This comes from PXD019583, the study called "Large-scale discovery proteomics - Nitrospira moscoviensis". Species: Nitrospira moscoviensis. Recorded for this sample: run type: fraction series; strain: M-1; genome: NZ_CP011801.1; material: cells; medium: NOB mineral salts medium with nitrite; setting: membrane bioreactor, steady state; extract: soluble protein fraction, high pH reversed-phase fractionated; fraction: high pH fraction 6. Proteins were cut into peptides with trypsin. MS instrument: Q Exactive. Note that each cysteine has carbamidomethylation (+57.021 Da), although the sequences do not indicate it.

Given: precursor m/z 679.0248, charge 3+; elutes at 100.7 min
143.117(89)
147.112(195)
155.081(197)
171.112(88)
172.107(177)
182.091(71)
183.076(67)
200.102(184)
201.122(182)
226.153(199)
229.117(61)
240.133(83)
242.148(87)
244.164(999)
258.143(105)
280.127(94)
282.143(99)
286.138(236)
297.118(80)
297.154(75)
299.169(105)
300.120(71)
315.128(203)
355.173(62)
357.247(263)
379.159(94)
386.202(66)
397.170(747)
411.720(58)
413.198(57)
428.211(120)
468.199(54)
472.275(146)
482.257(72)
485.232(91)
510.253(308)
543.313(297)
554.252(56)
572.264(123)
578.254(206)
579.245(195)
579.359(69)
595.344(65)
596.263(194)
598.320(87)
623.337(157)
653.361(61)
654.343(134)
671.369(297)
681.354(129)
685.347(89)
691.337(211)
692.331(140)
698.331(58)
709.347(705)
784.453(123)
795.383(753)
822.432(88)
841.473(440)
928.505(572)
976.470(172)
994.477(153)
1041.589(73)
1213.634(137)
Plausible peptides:
* QAPPSDLLGDLSGLQADLPK 0.99
PTMs: none | Theoretical neutral mass: 2034.0633 Da | Mass error: -5.3 ppm | Matched intensity: 81% | Bonds covered: 15 of 19 | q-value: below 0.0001 | Protein: LysM domain-containing protein (NITMOv2_2298, A0A0K2GCW8) | Taxon: Nitrospira moscoviensis | Precursor neutral mass: 2034.053 Da | Residues the ladder does not order: Q1-A2, P4-D6, G9-D10
What each peak is:
143.117(89) [int(LG-28)]
147.112(195) [y1]
155.081(197) [n/a]
171.112(88) [int(LG)]
172.107(177) [a2]
182.091(71) [b2-18]
183.076(67) [b2-17]
200.102(184) [b2]
201.122(182) [int(LS)]
226.153(199) [y2-18]
229.117(61) [int(DL)]
240.133(83) [int(LSG-18)]
242.148(87) [int(LQ)]
244.164(999) [y2]
258.143(105) [int(LSG)]
280.127(94) [b3-17]
282.143(99) [int(PPS)]
286.138(236) [int(LGD)]
297.118(80) [n/a]
297.154(75) [b3]
299.169(105) [int(GLQ)]
300.120(71) [int(PSD)]
315.128(203) [int(QAD)]
355.173(62) [n/a]
357.247(263) [y3]
379.159(94) [n/a]
386.202(66) [int(SGLQ)]
397.170(747) [int(PPSD)]
411.720(58) [n/a]
413.198(57) [int(PSDL)]
428.211(120) [int(LQAD)]
468.199(54) [n/a]
472.275(146) [y4]
482.257(72) [n/a]
485.232(91) [n/a]
510.253(308) [int(PPSDL)]
543.313(297) [y5]
554.252(56) [n/a]
572.264(123) [n/a]
578.254(206) [b6-18]
579.245(195) [n/a]
579.359(69) [n/a]
595.344(65) [n/a]
596.263(194) [b6]
598.320(87) [y12-18(2+)]
623.337(157) [int(PPSDLL)]
653.361(61) [y6-18]
654.343(134) [y6-17]
671.369(297) [y6]
681.354(129) [a7]
685.347(89) [n/a]
691.337(211) [b7-18]
692.331(140) [n/a]
698.331(58) [n/a]
709.347(705) [b7]
784.453(123) [y7]
795.383(753) [n/a]
822.432(88) [b8]
841.473(440) [y8]
928.505(572) [y9]
976.470(172) [b10-18]
994.477(153) [b10]
1041.589(73) [y10]
1213.634(137) [y12]